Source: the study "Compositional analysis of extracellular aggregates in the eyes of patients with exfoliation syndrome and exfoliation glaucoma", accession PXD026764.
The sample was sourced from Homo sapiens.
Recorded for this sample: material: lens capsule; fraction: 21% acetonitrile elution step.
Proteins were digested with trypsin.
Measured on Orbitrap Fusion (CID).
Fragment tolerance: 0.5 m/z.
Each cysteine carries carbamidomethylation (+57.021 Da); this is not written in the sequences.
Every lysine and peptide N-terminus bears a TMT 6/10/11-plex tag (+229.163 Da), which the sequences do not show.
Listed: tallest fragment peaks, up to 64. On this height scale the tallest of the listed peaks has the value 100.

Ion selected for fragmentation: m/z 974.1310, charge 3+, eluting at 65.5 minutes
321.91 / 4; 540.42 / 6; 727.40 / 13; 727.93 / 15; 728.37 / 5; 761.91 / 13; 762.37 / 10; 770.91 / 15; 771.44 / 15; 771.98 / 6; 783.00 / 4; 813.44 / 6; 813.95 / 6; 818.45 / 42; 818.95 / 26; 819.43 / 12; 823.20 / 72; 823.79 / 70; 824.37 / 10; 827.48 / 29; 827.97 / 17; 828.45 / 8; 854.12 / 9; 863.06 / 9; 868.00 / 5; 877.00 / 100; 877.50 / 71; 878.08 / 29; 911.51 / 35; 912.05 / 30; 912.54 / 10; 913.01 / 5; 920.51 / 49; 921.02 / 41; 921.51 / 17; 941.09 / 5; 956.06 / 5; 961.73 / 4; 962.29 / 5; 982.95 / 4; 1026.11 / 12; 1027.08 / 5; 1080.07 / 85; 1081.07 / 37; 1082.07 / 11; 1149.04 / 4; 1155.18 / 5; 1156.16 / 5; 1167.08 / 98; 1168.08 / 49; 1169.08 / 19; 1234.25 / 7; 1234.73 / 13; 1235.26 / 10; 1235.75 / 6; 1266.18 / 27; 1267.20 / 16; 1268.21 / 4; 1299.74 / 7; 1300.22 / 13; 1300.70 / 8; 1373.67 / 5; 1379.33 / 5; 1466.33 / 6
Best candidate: LMHTAAGDEGGGQSLVSPGSCLEDFR (0.99)
PTMs: only the fixed ones | Chemical formula: C119[13C]4H195N34[15N]O43S2 | Calculated monoisotopic mass: 2919.3694 Da | Precursor mass error: +0.6 ppm | Intensity explained: 48% | Protein: Collagen alpha-2(IV) chain (COL4A2, P08572) | Neutral mass: 2919.371 Da | Cleavage: one end was not made by the enzyme | Order taken from the database: L1-A5, G7-D8, E9-Q13, G19-D24
Interpreted peaks: {"b(16)²⁺": 877.00, "y(10)": 1167.08, "y(9)": 1080.07, "b(17)²⁺": 920.51, "y(10)+i": 1168.08, "y(9)+i": 1081.07, "b(15)²⁺": 827.48, "y(11)": 1266.18, "b(15)-H2O²⁺ or b(15)-NH3²⁺": 818.95, "y(11)+i": 1267.20, "b(13)²⁺": 727.93, "b(14)²⁺": 771.44, "b(24)²⁺": 1300.22, "b(8)": 1026.11, "b(6)": 854.12, "y(9)²⁺": 540.42, "y(13)": 1466.33, "b(8)+i": 1027.08, "y(12)": 1379.33, "b(25)²⁺": 1373.67, "y(10)-H2O": 1149.04, "b(5)": 783.00, "y(2)": 321.91, "y(8)": 982.95}